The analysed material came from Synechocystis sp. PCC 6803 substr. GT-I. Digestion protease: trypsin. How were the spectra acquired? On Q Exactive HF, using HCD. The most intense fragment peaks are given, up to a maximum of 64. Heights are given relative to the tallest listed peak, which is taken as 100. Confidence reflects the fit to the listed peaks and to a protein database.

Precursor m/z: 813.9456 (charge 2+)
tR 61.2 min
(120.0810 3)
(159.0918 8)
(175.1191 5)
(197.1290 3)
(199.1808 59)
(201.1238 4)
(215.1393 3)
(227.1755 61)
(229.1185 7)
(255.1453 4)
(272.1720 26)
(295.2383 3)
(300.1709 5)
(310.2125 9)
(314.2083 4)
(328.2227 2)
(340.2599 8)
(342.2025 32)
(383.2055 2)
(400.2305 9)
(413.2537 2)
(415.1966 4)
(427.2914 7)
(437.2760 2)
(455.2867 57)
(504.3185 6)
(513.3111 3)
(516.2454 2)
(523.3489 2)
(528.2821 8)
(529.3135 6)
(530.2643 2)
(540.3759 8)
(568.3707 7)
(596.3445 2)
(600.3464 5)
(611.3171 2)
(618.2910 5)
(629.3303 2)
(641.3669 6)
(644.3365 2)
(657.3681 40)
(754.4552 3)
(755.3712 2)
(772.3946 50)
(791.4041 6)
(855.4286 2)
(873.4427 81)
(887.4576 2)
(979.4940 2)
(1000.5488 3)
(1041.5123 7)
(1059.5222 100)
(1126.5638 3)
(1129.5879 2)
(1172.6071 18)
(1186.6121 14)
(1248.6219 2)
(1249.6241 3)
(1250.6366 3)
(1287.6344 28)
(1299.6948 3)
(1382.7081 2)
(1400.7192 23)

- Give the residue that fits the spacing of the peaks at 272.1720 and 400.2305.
  Measured gap 128.0585 versus residue mass 128.0586: a match to glutamine (Q).

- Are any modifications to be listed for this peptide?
  Yep: deamidation on N8.

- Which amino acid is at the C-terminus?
  It is arginine (R).

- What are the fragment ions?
  175.1191 y1
272.1720 y2
400.2305 y3
513.3111 y4
600.3464 y5
657.3681 y6
772.3946 y7
873.4427 y8
1059.5222 y9
530.2643 y9^2+
1172.6071 y10
1287.6344 y11
1400.7192 y12
227.1755 b2
340.2599 b3
455.2867 b4
568.3707 b5
754.4552 b6
255.1453 y2-NH3
383.2055 y3-NH3
755.3712 y7-NH3
855.4286 y8-H2O
1041.5123 y9-H2O
1382.7081 y12-H2O
437.2760 b4-H2O
199.1808 a2
427.2914 a4
540.3759 a5
201.1238 internal SI
229.1185 internal LD
300.1709 internal IW
342.2025 internal ILD
415.1966 internal DIW
516.2454 internal DIWT
528.2821 internal LDIW
159.0918 imm(W)

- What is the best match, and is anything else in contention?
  {"LILDIWTN(+0.98)GSIQPR": "99%"}

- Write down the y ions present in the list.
  y1, y2, y3, y4, y5, y6, y7, y8, y9, y10, y11 and y12.